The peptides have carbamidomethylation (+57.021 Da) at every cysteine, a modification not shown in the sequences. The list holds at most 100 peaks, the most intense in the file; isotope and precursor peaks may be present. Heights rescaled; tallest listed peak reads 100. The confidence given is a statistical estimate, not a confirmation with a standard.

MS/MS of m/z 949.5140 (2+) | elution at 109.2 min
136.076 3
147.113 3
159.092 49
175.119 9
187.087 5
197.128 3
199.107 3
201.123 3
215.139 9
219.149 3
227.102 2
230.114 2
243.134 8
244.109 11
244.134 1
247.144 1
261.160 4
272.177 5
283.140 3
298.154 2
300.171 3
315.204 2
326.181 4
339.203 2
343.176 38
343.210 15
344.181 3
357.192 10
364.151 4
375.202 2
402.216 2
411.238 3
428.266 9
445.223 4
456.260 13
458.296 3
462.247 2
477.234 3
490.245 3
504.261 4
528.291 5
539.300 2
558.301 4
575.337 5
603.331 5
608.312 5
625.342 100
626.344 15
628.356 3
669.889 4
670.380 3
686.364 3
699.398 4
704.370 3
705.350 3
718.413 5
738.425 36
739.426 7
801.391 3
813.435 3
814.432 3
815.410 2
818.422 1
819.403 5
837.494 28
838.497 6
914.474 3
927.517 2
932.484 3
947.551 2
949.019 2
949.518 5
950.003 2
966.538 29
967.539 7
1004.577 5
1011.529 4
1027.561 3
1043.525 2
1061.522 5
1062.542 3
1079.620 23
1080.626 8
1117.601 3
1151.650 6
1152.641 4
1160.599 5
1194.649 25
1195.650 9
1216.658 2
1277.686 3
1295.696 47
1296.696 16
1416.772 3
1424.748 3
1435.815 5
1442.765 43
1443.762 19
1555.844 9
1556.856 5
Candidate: VGWLFTDLEVLPGQPAR (firm)
Elemental formula: C89H136N22O24 | Calculated monoisotopic mass: 1897.0098 Da | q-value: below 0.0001 | From protein: Transglutaminase-like superfamily domain protein (MXAN_5953, Q1CZT3) | Measured neutral mass: 1897.013 Da | Order not fixed by the main ion series: V1-W3, G13-Q14, P15-A16
Matched peaks:
159.092	imm(W)
175.119	y1
215.139	internal LE-CO
243.134	internal LE
244.109	internal GW
261.160	internal LF
272.177	internal WL-CO
283.140	internal PGQ
300.171	internal WL
326.181	y3-NH3
343.176	b3
343.210	y3
344.181	b3 iso1
357.192	internal GWL
364.151	internal FTD
428.266	a4
456.260	b4
477.234	internal LFTD
504.261	internal GWLF
528.291	y5
575.337	a5
603.331	b5
608.312	y6-NH3
625.342	y6
626.344	y6 iso1
686.364	b6-H2O
738.425	y7
739.426	y7 iso1
801.391	b7-H2O
819.403	b7
837.494	y8
838.497	y8 iso1
914.474	b8-H2O
932.484	b8
949.518	precursor 2+
966.538	y9
967.539	y9 iso1
1043.525	b9-H2O
1061.522	b9
1079.620	y10
1080.626	y10 iso1
1160.599	b10
1194.649	y11
1195.650	y11 iso1
1277.686	y12-H2O
1295.696	y12
1296.696	y12 iso1
1424.748	y13-H2O
1442.765	y13
1443.762	y13 iso1

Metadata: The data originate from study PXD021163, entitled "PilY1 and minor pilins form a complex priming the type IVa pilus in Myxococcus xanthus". Origin (species): Myxococcus xanthus DK 1622. Sample details: strain: DK1622 derivative. Protein cleavage by trypsin. The instrument was Q Exactive.